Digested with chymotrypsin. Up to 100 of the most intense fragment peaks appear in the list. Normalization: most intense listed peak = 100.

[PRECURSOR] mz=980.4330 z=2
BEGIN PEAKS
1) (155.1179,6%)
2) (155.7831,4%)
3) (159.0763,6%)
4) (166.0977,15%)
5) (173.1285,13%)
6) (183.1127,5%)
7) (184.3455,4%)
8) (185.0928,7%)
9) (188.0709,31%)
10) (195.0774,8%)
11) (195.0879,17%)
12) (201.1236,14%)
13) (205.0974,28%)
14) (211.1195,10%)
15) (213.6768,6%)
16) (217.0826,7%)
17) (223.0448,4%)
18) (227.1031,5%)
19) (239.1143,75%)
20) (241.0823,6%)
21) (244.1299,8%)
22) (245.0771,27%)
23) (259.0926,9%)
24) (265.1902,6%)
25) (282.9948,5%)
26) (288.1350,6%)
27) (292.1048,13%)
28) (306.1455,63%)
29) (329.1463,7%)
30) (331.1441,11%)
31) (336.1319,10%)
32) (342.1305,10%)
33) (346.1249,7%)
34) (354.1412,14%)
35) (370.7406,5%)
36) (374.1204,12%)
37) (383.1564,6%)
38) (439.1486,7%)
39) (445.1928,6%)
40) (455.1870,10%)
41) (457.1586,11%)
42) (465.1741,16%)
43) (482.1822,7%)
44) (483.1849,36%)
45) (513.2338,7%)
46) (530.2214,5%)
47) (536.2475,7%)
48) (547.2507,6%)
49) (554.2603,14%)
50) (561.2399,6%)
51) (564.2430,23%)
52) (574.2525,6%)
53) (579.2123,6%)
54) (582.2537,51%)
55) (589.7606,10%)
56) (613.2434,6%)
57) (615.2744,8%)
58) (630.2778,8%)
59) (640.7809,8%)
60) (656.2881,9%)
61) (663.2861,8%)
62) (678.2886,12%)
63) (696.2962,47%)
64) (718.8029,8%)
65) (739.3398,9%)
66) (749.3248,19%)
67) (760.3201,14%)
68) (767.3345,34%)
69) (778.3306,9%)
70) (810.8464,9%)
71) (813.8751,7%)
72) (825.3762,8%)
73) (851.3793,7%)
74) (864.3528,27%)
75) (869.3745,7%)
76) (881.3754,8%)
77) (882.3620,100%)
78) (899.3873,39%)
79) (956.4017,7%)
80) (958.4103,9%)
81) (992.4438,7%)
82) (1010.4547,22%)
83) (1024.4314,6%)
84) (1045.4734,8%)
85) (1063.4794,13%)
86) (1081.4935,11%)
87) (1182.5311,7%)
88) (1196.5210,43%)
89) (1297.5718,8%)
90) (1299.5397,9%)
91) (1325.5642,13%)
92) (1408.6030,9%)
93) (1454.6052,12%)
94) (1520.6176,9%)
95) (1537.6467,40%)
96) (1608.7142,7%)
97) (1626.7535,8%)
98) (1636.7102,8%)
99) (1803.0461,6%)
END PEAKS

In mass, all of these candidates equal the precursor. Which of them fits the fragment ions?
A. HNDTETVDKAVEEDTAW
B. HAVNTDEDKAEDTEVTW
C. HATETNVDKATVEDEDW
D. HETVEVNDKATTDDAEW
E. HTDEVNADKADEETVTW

E

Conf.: 99%
Fragment matches:
b8	882.3620
b2	239.1143
y2	306.1455
b5	582.2537
b6	696.2962
b11	1196.5210
b14-H2O	1537.6467
b4	483.1849
b7	767.3345
y1	205.0974
b8-H2O	864.3528
int DE	245.0771
b5-H2O	564.2430
b9	1010.4547
b7-H2O	749.3248
b4-H2O	465.1741
int TV	201.1236
a5	554.2603
b3	354.1412
int TV-CO	173.1285
b12	1325.5642
b10-H2O	1063.4794
b13	1454.6052
b6-H2O	678.2886
int DEE	374.1204
b10	1081.4935
b11-H2O++	589.7606
a2	211.1195
a4	455.1870
b3-H2O	336.1319
y13++	739.3398
b14++	778.3306
int EE	259.0926
a12	1297.5718
b12++	663.2861
int DK	244.1299
b13-H2O++	718.8029
b15-H2O	1636.7102
int TDE	346.1249
int TD	217.0826
b9-H2O	992.4438
y2-H2O	288.1350
int TDEV	445.1928
int EE-H2O	241.0823
int TV-H2O	183.1127